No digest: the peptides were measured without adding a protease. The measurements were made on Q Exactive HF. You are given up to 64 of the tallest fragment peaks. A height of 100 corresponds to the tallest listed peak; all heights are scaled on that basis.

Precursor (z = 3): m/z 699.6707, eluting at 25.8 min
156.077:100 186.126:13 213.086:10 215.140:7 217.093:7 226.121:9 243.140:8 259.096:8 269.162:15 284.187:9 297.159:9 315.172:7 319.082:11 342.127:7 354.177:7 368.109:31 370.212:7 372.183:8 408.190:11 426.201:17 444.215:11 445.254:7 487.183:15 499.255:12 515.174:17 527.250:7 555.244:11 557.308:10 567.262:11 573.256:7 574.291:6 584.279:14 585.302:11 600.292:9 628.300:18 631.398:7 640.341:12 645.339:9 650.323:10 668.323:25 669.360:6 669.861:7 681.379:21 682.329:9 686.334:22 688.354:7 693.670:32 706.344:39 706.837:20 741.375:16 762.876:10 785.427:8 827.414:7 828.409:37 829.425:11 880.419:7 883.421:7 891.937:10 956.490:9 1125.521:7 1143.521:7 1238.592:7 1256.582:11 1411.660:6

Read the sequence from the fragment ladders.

Precursor at m/z 699.6707 and 3+, hence neutral mass 2095.990 Da.

For the y series, read from the C-terminus and start from water plus a proton (19.018):
y1 156.077: +137.059 = H
y2 269.162: +113.085 = L/I
y3 370.212: +101.050 = T
y4 499.255: +129.043 = E
y5 628.300: +129.045 = E
y6 741.375: +113.075 = L/I
y7 828.409: +87.034 = S
y8 956.490: +128.081 = K
y ion 1411.660: +455.170 = residues left unassigned
From the final y ion to the full peptide (MH+): 685.34 = residues left unassigned

b series read N-terminus first; origin at a proton (1.007):
b ion 315.172: +314.165 = a gap that may be K + W (this step gives no order)
b ion 444.215: +129.043 = E
b ion 573.256: +129.041 = E
b ion 686.334: +113.078 = L/I

The steps fix [gap 314.165]EEL[gap 455.170]KSLEETLH, where a mass stands for residues that they leave open. L stands for leucine or isoleucine, which have the same mass.

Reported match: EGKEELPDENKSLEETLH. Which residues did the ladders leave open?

314.165 = EGK (calculated 314.159)
455.170 = PDEN (calculated 455.165)
Whole peptide: calculated 2095.991 Da, measured 2095.990.

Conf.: high, 99%
Fragment ions: 156.077 (y1 +H), 269.162 (y2 +L), 370.212 (y3 +T), 499.255 (y4 +E), 628.300 (y5 +E), 741.375 (y6 +L), 828.409 (y7 +S), 956.490 (y8 +K), 600.292 (y10++ +EN), 1411.660 (y12 +PD), 706.344 (y12++), 762.876 (y13++ +L), 827.414 (y14++ +E), 891.937 (y15++ +E), 315.172 (b3 +EGK), 444.215 (b4 +E), 573.256 (b5 +E), 686.334 (b6 +L), 883.421 (y15-NH3++), 297.159 (b3-H2O), 426.201 (b4-H2O), 555.244 (b5-H2O), 668.323 (b6-H2O), 880.419 (b8-H2O), 693.670 (prec-H2O+++), 186.126 (int. GK), 215.140 (int. TL), 259.096 (int. EE)